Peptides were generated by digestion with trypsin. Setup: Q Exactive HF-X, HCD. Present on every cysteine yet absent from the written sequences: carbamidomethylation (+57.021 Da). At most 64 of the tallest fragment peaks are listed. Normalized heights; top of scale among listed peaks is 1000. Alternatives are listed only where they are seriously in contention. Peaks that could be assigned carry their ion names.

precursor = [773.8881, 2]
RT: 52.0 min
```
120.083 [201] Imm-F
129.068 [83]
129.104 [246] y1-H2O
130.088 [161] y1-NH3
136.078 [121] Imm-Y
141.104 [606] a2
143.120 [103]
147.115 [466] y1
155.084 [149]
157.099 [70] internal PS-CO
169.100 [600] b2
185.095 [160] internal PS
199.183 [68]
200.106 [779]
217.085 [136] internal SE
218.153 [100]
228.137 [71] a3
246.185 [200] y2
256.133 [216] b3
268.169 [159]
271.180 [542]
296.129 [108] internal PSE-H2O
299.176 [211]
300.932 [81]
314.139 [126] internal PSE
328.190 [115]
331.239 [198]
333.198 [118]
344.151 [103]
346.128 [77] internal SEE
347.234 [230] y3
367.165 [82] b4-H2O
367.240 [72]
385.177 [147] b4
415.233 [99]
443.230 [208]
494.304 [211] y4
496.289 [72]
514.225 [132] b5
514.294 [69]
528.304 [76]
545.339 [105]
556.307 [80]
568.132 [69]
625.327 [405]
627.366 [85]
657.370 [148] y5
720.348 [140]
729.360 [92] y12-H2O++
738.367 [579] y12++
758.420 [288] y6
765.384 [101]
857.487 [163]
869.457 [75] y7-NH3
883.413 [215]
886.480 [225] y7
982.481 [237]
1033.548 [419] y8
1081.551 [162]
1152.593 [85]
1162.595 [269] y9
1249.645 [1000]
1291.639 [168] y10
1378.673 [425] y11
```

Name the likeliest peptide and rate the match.
APSEEFQTYFTVK - high

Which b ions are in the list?
b2, b3, b4 and b5.